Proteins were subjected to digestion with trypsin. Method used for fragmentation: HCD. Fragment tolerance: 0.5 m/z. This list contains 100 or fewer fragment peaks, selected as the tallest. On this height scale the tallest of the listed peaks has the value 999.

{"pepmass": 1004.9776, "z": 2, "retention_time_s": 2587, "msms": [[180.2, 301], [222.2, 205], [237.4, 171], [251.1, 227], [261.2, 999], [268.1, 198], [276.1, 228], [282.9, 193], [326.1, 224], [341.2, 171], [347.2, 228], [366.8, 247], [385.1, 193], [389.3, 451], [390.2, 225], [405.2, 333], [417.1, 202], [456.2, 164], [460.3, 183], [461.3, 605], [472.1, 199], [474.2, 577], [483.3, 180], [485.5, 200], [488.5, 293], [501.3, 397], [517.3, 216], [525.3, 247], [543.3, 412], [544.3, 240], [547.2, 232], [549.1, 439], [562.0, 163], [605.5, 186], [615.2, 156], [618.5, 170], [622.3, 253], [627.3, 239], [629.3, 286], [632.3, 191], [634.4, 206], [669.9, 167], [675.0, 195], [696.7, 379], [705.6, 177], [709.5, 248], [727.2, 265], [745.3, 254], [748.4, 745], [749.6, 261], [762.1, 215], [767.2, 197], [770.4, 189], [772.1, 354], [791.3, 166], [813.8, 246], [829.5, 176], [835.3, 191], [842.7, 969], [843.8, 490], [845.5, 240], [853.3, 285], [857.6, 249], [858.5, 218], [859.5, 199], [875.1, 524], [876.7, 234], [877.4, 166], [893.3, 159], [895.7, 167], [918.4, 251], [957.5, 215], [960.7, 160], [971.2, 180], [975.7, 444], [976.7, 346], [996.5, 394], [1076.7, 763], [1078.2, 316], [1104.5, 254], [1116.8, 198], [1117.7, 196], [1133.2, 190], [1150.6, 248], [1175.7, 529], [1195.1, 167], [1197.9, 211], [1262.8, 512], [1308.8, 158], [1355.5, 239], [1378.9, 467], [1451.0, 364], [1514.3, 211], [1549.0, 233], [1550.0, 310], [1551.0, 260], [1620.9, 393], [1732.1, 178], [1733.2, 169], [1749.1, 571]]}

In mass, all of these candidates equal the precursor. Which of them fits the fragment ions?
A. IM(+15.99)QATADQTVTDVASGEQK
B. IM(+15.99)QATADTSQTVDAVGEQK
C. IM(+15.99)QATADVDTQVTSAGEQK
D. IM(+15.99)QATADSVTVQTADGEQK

(D)
Counting the matched b and y ions gives 13 for A, 14 for B, 13 for C and 18 for D.

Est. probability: 99%
Matched peaks:
m/z 461.3: y4
m/z 748.4: y7
m/z 876.7: y8
m/z 975.7: y9
m/z 488.5: y9 2+
m/z 1076.7: y10
m/z 1175.7: y11
m/z 1262.8: y12
m/z 1550.0: y15
m/z 1620.9: y16
m/z 1749.1: y17
m/z 875.1: y17 2+
m/z 261.2: b2
m/z 389.3: b3
m/z 460.3: b4
m/z 632.3: b6
m/z 1549.0: b15
m/z 629.3: y6-H2O
m/z 957.5: y9-H2O
m/z 543.3: b5-H2O
m/z 996.5: precursor-H2O 2+
m/z 976.7: y9 13C
m/z 1551.0: y15 13C